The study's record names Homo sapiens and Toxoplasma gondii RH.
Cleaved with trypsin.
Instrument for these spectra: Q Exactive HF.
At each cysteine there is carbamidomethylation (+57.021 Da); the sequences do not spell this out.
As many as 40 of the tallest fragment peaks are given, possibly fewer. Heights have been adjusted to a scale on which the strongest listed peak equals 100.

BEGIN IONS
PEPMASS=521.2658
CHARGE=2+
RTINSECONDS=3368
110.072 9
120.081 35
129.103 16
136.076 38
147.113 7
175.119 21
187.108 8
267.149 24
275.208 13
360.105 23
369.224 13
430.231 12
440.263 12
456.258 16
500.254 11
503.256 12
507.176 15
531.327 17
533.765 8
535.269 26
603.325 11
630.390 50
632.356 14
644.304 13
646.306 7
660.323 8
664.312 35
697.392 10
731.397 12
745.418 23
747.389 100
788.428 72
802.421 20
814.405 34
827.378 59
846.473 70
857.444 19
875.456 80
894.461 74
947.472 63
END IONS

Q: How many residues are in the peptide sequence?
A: Length: 8 residues.

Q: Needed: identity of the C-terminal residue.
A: Residue: lysine (K).

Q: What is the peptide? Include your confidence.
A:
1) FFDDEIKK	99%

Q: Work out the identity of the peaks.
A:
120.081 → F immonium
129.103 → y1-H2O
147.113 → y1
267.149 → a2
275.208 → y2
360.105 → internal DDE
507.176 → internal FDDE
632.356 → y5
747.389 → y6
894.461 → y7